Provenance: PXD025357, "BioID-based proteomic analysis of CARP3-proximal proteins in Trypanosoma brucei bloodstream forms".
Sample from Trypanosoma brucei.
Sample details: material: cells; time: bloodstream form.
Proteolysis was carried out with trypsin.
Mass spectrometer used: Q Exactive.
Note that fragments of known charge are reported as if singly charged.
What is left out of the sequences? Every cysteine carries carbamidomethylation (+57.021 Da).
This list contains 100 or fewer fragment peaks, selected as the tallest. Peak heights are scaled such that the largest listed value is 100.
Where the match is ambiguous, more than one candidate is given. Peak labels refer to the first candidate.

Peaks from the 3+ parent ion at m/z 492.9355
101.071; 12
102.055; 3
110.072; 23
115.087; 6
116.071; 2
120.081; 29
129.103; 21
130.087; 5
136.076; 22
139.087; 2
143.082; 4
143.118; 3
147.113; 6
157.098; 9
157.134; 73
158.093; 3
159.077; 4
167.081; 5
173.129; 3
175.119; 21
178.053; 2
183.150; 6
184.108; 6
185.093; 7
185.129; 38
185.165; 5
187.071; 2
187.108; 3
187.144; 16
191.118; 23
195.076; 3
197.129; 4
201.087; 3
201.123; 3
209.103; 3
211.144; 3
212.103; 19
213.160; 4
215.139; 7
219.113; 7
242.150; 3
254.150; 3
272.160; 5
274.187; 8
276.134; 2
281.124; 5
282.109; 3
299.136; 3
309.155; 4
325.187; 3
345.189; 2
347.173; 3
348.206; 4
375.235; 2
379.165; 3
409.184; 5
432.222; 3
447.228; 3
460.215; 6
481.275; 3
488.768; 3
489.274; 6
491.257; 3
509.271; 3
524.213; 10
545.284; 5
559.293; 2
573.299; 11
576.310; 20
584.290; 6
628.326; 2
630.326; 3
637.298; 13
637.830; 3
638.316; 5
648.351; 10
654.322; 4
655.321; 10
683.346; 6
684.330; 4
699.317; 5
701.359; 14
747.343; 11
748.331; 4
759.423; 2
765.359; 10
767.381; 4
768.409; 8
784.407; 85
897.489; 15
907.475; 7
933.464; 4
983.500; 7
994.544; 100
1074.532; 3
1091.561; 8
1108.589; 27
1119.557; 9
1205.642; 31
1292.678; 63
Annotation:
175.119 y1
274.187 y2
375.235 y3
489.274 y4
576.310 y5
784.407 y7
897.489 y8
994.544 y9
1108.589 y10
1205.642 y11
1292.678 y12
185.129 b2
272.160 b3
158.093 y1-NH3
630.326 y6-NH3
767.381 y7-NH3
488.768 y9-H2O(2+)
1091.561 y10-NH3
637.830 y12-H2O(2+)
254.150 b3-H2O
157.134 a2
157.098 int SP-CO
159.077 int AS
167.081 int SP-H2O
173.129 int LS-CO
183.150 int PL-CO
184.108 int PN-CO
185.093 int SP
201.123 int LS
209.103 int HA
211.144 int PL
212.103 int PN
281.124 int SPN-H2O
299.136 int SPN
309.155 int PNP
325.187 int NPL
348.206 int PLH
110.072 immonium H
Proposed sequence: ALSPNPLHASNTVR (confidence 0.99)
PTMs: none
Elemental formula: C63H105N21O20
Calculated mass: 1475.7845 Da
Share of listed intensity explained: 61%
Bonds covered: 11 of 13
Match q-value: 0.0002
Precursor neutral mass: 1475.785 Da